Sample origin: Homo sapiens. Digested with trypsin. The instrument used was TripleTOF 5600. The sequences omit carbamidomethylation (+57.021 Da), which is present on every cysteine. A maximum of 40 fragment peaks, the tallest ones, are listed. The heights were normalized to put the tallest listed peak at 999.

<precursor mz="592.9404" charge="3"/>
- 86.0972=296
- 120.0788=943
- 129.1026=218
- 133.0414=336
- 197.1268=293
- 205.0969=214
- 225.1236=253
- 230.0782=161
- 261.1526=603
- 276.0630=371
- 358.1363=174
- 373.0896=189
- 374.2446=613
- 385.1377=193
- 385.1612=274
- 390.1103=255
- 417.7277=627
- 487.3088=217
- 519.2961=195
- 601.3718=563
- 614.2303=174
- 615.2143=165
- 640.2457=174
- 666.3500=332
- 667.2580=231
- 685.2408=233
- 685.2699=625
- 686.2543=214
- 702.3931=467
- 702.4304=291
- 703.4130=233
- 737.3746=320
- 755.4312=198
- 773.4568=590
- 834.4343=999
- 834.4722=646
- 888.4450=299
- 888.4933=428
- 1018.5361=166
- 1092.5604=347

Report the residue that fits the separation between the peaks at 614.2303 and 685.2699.
Gap of 71.0396 observed, consistent with residue mass 71.0371 for alanine (A).

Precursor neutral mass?
Taking the proton mass 1.00728 off the m/z and then multiplying by 3 gives 1775.799 Da.

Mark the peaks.
261.15 [y2], 374.24 [y3], 601.37 [y5], 702.43 [y6], 773.46 [y7], 888.49 [y8], 1092.56 [y10], 225.12 [b2], 385.16 [b3], 614.23 [b5], 685.27 [b6], 129.10 [y1-H2O], 755.43 [y7-H2O], 1018.54 [y9-NH3], 667.26 [b6-H2O], 197.13 [a2], 205.10 [int. GF], 230.08 [int. DN], 358.14 [int. DNAG], 390.11 [int. CDN], 86.10 [imm. L/I], 120.08 [imm. F]

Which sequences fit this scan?
  (pyro)-QLCDNAGFDATNILNK: 99%

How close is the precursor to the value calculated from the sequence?
Using the theoretical m/z of 592.9456, one obtains an error of -8.7 ppm.

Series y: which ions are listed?
y2, y3, y5, y6, y7, y8 and y10.

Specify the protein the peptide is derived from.
T-complex protein 1 subunit eta (CCT7, Q99832), residues 448 to 463.

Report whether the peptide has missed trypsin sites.
No site was missed.